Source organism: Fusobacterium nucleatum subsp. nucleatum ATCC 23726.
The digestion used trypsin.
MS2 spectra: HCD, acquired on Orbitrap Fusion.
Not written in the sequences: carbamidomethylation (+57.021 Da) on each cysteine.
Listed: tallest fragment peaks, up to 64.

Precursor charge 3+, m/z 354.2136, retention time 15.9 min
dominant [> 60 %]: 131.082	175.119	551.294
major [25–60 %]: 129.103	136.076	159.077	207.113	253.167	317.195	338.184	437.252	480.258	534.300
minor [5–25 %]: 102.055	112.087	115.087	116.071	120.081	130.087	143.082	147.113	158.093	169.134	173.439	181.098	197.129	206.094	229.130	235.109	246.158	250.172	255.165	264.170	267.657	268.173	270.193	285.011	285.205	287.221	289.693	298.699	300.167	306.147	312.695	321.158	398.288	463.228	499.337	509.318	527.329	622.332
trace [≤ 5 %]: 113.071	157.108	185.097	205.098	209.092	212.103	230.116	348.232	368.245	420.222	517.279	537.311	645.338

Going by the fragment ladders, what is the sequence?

Charge 3+ and m/z 354.2136 put the neutral mass of the precursor at 1059.619 Da.

y ladder, read from the C-terminal end, beginning with water plus a proton (19.018):
y1 175.119: +156.101 = R
y2 338.184: +163.065 = Y
y3 437.252: +99.068 = V
y4 534.300: +97.048 = P
End of the y ladder to MH+: 526.33 = an open gap

b ladder as read from the N-terminus, with a proton (1.007) as the base:
b2 270.193: +269.186 = a gap that could be L/I + R
b3 398.288: +128.095 = K
b4 527.329: +129.041 = E

Sequence with mass gaps: [gap 269.186]KEPVYR.

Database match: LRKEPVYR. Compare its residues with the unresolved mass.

269.186: LR, 269.185 by calculation
Peptide mass: 1059.619 Da (calculated).

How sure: almost certain, 99%
Peaks accounted for: y_1 at 175.119, y_2 at 338.184, imm(Y) at 136.076, y_3 at 437.252, b_2-NH3 at 253.167, y_4 at 534.300, y_1-NH3 at 158.093, b_3 at 398.288, y_2-NH3 at 321.158, b_2 at 270.193, a_4 at 499.337, b_4++ at 264.170, b_4 at 527.329, imm(R-NH3) at 112.087, imm(E) at 102.055, b_4-H2O++ at 255.165, b_4-H2O at 509.318, y_4++ at 267.657, b_5++ at 312.695, y_1-H2O at 157.108, y_5-H2O at 645.338, y_4-NH3 at 517.279, y_3-NH3 at 420.222